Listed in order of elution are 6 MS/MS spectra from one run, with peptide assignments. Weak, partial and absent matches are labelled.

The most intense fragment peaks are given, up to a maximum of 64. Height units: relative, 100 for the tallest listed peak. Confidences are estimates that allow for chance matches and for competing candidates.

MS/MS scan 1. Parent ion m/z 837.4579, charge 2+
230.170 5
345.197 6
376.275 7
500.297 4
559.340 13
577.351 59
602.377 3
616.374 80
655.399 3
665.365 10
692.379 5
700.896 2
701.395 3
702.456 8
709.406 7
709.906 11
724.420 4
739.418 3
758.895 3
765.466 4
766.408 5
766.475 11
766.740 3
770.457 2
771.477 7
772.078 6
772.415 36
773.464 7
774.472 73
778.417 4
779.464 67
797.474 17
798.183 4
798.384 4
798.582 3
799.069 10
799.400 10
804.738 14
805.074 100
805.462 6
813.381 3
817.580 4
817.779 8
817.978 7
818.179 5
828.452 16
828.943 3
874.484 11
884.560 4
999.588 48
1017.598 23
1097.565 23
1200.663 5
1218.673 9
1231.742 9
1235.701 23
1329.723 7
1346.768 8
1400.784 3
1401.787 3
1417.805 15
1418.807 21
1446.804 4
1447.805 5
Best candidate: [TMT6plex]-DK[TMT6plex]S[Phospho]IDSNK[TMT6plex] (0.99)
Fragment assignments:
| m/z | ion |
|---|---|
| 376.28 | y(1) |
| 577.35 | y(3) |
| 692.38 | y(4) |
| 805.46 | y(5) |
| 1329.72 | y(7) |
| 665.37 | y(7)^2 |
| 345.20 | b(1) |
| 702.46 | b(2) |
| 1097.57 | b(5) |
| 559.34 | y(3)-H2O |
| 874.48 | y(6)-H3PO4 |
| 1231.74 | y(7)-H3PO4 |
| 616.37 | y(7)-H3PO4^2 |
| 771.48 | b(3)-H3PO4 |
| 884.56 | b(4)-H3PO4 |
| 999.59 | b(5)-H3PO4 |
| 500.30 | b(5)-H3PO4^2 |
| 1200.66 | b(7)-H3PO4 |
| 828.45 | parent-H2O^2 |
| 828.94 | parent-NH3^2 |
| 230.17 | cleaved tag |

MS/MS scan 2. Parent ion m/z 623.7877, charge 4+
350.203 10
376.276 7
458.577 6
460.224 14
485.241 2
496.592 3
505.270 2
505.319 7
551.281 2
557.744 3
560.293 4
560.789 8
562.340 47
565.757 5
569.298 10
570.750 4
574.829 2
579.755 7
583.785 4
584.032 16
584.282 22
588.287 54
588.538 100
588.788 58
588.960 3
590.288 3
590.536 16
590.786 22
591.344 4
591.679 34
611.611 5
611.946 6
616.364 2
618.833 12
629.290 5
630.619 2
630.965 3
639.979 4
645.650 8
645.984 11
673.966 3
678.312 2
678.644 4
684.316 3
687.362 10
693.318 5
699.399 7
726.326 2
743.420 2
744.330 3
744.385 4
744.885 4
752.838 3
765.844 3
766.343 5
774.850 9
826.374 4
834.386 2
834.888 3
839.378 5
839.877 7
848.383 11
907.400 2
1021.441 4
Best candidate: [TMT6plex]-DDTS[Phospho]NYNHVQYFHGEK[TMT6plex] (0.75); [TMT6plex]-DDT[Phospho]SNYNHVQYFHGEK[TMT6plex] (0.20)
Fragment assignments for the leading candidate:
| m/z | ion |
|---|---|
| 376.28 | y(1) |
| 505.32 | y(2) |
| 562.34 | y(3) |
| 699.40 | y(4) |
| 350.20 | y(4)^2 |
| 505.27 | y(6)^2 |
| 569.30 | y(7)^2 |
| 618.83 | y(8)^2 |
| 687.36 | y(9)^2 |
| 458.58 | y(9)^3 |
| 744.39 | y(10)^2 |
| 496.59 | y(10)^3 |
| 588.96 | y(12)^3 |
| 678.31 | y(14)^3 |
| 460.22 | b(2) |
| 560.29 | y(7)-H2O^2 |
| 560.79 | y(7)-NH3^2 |
| 744.33 | b(5)-H3PO4 |
| 907.40 | b(6)-H3PO4 |
| 1021.44 | b(7)-H3PO4 |
| 579.76 | b(8)-H3PO4^2 |
| 629.29 | b(9)-H3PO4^2 |
| 693.32 | b(10)-H3PO4^2 |
| 774.85 | b(11)-H3PO4^2 |
| 848.38 | b(12)-H3PO4^2 |
| 678.64 | y(14)^3 M+1 |
| 744.89 | y(10)^2 M+1 |

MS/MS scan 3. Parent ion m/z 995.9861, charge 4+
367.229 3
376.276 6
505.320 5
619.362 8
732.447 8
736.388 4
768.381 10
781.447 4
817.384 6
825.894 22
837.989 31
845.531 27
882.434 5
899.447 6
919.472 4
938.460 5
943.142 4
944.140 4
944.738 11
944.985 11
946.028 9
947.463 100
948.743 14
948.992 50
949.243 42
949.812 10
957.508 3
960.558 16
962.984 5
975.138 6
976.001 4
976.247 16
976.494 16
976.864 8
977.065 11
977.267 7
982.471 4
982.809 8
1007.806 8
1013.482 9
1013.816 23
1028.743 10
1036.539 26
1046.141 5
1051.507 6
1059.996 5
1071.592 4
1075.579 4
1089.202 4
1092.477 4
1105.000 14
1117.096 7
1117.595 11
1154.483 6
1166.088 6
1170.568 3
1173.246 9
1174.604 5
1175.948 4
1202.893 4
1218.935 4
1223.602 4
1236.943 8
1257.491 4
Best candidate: [TMT6plex]-HVNNNLDNNRDDIC[Carbamidomethyl]S[Phospho]TDLK[TMT6plex]EDDILNEK[TMT6plex] (0.95); [TMT6plex]-HVNNNLDNNRDDIC[Carbamidomethyl]ST[Phospho]DLK[TMT6plex]EDDILNEK[TMT6plex] (0.05)
Fragment assignments for the leading candidate:
| m/z | ion |
|---|---|
| 376.28 | y(1) |
| 505.32 | y(2) |
| 619.36 | y(3) |
| 732.45 | y(4) |
| 845.53 | y(5) |
| 960.56 | y(6) |
| 1075.58 | y(7) |
| 781.45 | y(9)^2 |
| 837.99 | y(10)^2 |
| 946.03 | y(12)^2 |
| 1166.09 | y(15)^2 |
| 1223.60 | y(16)^2 |
| 982.47 | y(20)^3 |
| 367.23 | b(1) |
| 1036.54 | b(7) |
| 768.38 | b(11)^2 |
| 825.89 | b(12)^2 |
| 882.43 | b(13)^2 |
| 1007.81 | b(21)^3 |
| 1046.14 | b(22)^3 |
| 1117.10 | y(15)-H3PO4^2 |
| 1174.60 | y(16)-H3PO4^2 |
| 817.38 | b(12)-NH3^2 |
| 1105.00 | b(17)-H3PO4^2 |
| 982.81 | y(20)^3 M+1 |
| 1117.60 | y(15)-H3PO4^2 M+1 |

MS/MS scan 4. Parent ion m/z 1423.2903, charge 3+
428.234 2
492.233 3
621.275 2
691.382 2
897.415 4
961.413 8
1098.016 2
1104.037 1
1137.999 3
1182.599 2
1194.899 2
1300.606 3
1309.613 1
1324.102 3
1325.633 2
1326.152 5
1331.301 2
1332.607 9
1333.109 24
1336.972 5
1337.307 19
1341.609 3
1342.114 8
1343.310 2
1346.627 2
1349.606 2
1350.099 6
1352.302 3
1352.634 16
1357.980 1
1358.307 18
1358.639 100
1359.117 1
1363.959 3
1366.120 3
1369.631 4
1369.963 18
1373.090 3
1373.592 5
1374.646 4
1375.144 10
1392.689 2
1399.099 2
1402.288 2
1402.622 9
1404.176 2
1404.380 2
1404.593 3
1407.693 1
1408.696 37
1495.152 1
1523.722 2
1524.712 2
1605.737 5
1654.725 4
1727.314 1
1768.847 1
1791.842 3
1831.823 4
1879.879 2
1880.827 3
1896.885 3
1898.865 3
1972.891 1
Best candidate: [TMT6plex]-M[Oxidation]DEPQDYGK[TMT6plex]S[Phospho]NS[Phospho]RNDEMLDPEASFWGEEK[TMT6plex] (0.75); [TMT6plex]-M[Oxidation]DEPQDY[Phospho]GK[TMT6plex]S[Phospho]NSRNDEMLDPEASFWGEEK[TMT6plex] (0.05); [TMT6plex]-M[Oxidation]DEPQDY[Phospho]GK[TMT6plex]SNS[Phospho]RNDEMLDPEASFWGEEK[TMT6plex] (0.05)
Fragment assignments for the leading candidate:
| m/z | ion |
|---|---|
| 691.38 | y(4) |
| 1182.60 | y(8) |
| 1408.70 | y(10) |
| 1523.72 | y(11) |
| 1896.89 | y(14) |
| 492.23 | b(2) |
| 621.28 | b(3) |
| 961.41 | b(6) |
| 428.23 | b(2)-CH4SO |
| 897.42 | b(6)-CH4SO |

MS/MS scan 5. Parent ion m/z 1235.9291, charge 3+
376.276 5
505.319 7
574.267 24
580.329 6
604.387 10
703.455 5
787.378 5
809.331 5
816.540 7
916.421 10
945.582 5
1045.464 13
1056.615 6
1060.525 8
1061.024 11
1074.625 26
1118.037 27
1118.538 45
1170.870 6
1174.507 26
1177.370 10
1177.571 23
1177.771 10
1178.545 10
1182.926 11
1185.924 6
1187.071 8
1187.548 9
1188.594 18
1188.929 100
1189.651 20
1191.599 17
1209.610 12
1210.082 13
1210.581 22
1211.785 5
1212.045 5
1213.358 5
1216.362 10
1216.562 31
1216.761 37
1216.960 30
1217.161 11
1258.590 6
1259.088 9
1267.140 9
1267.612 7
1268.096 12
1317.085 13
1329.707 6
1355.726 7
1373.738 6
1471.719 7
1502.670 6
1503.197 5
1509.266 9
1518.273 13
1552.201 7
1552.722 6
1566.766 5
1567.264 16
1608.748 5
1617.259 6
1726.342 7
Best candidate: [TMT6plex]-DNDNVEEEPAC[Carbamidomethyl]FLK[TMT6plex]DTT[Phospho]DEELVVEK[TMT6plex] (0.60); [TMT6plex]-DNDNVEEEPAC[Carbamidomethyl]FLK[TMT6plex]DT[Phospho]TDEELVVEK[TMT6plex] (0.40)
Fragment assignments for the leading candidate:
| m/z | ion |
|---|---|
| 376.28 | y(1) |
| 505.32 | y(2) |
| 604.39 | y(3) |
| 703.46 | y(4) |
| 816.54 | y(5) |
| 945.58 | y(6) |
| 1074.63 | y(7) |
| 1189.65 | y(8) |
| 1471.72 | y(10) |
| 1566.77 | y(22)^2 |
| 574.27 | b(3) |
| 787.38 | b(5) |
| 916.42 | b(6) |
| 1045.46 | b(7) |
| 1174.51 | b(8) |
| 1060.53 | b(14)^2 |
| 1118.04 | b(15)^2 |
| 1056.62 | y(7)-H2O |
| 1373.74 | y(10)-H3PO4 |
| 1209.61 | y(16)-NH3^2 |
| 1210.08 | b(17)-H3PO4^2 |
| 1061.02 | b(14)^2 M+1 |
| 1118.54 | b(15)^2 M+1 |
| 1210.58 | b(17)-H3PO4^2 M+1 |
| 1567.26 | y(22)^2 M+1 |

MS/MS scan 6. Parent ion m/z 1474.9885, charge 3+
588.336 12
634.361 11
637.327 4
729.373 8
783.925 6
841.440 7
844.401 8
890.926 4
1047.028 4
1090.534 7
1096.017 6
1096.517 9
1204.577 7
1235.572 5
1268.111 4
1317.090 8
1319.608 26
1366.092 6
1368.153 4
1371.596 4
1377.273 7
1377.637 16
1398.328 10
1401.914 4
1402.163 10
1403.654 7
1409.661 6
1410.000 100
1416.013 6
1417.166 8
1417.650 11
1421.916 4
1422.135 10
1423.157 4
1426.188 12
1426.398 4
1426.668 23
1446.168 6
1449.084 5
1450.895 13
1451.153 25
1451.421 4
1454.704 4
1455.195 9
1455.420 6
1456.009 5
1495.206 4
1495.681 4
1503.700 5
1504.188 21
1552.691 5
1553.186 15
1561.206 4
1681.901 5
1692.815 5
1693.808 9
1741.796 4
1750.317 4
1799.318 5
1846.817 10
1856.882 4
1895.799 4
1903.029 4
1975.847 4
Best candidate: [TMT6plex]-GNVNDDFVNDNFIYYDS[Phospho]NIDDIYDK[TMT6plex]S[Phospho]DEEK[TMT6plex] (0.90)
Fragment assignments:
| m/z | ion |
|---|---|
| 634.36 | y(3) |
| 637.33 | y(6)^2 |
| 1422.14 | y(18)^2 |
| 1495.68 | y(19)^2 |
| 1552.69 | y(20)^2 |
| 729.37 | b(5) |
| 844.40 | b(6) |
| 1090.53 | b(8) |
| 1204.58 | b(9) |
| 1319.61 | b(10) |
| 1693.81 | b(13) |
| 1856.88 | b(14) |
| 588.34 | y(6)-H3PO4^2 |
| 783.93 | y(9)-H3PO4^2 |
| 1681.90 | y(10)-H3PO4 |
| 841.44 | y(10)-H3PO4^2 |
| 1096.02 | y(14)-H3PO4^2 |
| 1503.70 | y(20)-H3PO4^2 |
| 1561.21 | y(21)-H3PO4^2 |
| 1096.52 | y(14)-H3PO4^2 M+1 |
| 1553.19 | y(20)^2 M+1 |

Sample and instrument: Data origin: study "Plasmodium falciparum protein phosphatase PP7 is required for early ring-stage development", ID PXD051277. The sample is from Plasmodium falciparum 3D7. Sample details: strain: 3D7 DiCre PP7-HA:loxP; material: schizonts (saponin-lysed parasite pellet); medium: RPMI 1640 with Albumax II in human erythrocytes; extract: SMOAC phosphopeptide enrichment, basic reversed-phase fractionation; tmt channels: vehicle (DMSO) vs rapamycin-induced PP7 disruption, 5 each; fraction: fraction 4. Proteins were proteolysed with trypsin. Instrument: Orbitrap Eclipse; fragmentation: CID.